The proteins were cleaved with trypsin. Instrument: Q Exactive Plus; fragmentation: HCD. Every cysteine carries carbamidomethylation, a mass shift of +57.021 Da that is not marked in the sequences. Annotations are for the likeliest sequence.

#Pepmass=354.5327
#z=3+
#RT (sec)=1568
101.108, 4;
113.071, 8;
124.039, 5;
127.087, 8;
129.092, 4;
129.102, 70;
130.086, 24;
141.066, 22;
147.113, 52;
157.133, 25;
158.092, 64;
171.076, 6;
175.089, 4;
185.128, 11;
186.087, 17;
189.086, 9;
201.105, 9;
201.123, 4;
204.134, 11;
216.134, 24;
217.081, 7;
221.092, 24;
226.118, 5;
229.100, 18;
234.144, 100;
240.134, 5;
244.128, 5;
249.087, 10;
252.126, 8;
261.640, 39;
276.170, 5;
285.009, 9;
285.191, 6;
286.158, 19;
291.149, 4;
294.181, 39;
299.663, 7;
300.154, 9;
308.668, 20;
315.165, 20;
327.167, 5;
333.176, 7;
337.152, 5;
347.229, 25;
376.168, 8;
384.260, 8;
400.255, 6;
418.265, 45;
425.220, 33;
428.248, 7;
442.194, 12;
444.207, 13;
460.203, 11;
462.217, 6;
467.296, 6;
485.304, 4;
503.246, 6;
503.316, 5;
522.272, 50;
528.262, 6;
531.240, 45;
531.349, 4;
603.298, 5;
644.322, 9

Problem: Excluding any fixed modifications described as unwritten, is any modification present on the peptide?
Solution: No modifications to list.

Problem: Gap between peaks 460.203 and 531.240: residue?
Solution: Difference 71.037, in line with alanine (A) (residue mass 71.037).

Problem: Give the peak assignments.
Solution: 147.113: y1 +K, 234.144: y2 +S, 347.229: y3 +I, 418.265: y4 +A, 531.349: y5 +L, 217.081: b2 +SE, 460.203: b4 +KD, 531.240: b5 +A, 644.322: b6 +L, 129.102: y1-18, 130.086: y1-17, 216.134: y2-18, 400.255: y4-18, 201.123: y4-17^2+, 327.167: b3-18, 442.194: b4-18, 189.086: a2, 503.246: a5, 300.154: internal DAL, 315.165: internal KDA, 428.248: internal KDAL, 444.207: internal EKDA, 101.108: K immonium

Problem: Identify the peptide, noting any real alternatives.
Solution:
- SEKDALAISK	secure, 99%

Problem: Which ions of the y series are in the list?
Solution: y1, y2, y3, y4 and y5.

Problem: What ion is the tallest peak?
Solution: The ion at m/z 234.144 is y2, corresponding to the last 2 residues (SK), charge 1+.

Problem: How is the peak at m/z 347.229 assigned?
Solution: It is y3 at m/z 347.229: the last 3 residues (ISK), charge 1+.

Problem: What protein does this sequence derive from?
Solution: Carbamoyl phosphate synthase arginine-specific large chain, chloroplastic (AXG93_1587s1090, A0A176WNZ6), residues 824 to 833.